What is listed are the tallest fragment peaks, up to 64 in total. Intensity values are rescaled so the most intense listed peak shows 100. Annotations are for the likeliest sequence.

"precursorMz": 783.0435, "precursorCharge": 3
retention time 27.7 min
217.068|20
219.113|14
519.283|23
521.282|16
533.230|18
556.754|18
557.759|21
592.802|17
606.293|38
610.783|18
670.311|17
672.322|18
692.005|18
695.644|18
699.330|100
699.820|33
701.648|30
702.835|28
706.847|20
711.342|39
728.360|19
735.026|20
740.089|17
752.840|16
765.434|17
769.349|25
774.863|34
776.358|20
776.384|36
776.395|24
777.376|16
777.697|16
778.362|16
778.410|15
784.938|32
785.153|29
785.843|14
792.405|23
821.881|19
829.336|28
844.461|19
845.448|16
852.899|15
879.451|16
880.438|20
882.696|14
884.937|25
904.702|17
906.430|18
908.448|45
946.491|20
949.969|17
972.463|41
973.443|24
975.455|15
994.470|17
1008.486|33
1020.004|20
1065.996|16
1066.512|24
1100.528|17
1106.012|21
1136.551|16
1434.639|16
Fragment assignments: {"y(5)": 519.283, "y(7)": 792.405, "y(10)": 1136.551, "y(15)++": 879.451, "y(17)++": 972.463, "y(20)++": 1100.528, "b(2)": 219.113, "b(5)": 533.230, "b(9)": 975.455, "b(10)++": 556.754, "b(11)++": 606.293, "b(12)++": 699.330, "b(14)++": 778.362, "b(15)++": 821.881, "b(14)-H2O++": 769.349, "parent-NH3+++": 777.376}
Peptide: FANAEGKQEHVWGTSWGVSTR (confidence 99%)
Mods: none; Monoisotopic mass: 2346.1141 Da; Mass error: -2.3 ppm; Bond coverage: 12 of 20; Protein: Proline--tRNA ligase (proS, A0A444W486); Observed mass: 2346.109 Da; Order not fixed by the main ion series: N3-A4, K7-E9, G13-T14, G17-R21

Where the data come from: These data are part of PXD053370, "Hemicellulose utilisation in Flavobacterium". Species of origin: Flavobacterium sp. F52. Recorded for this sample: material: whole cells; medium: minimal A medium with glucose. The protease here was trypsin. Recorded on Orbitrap Fusion.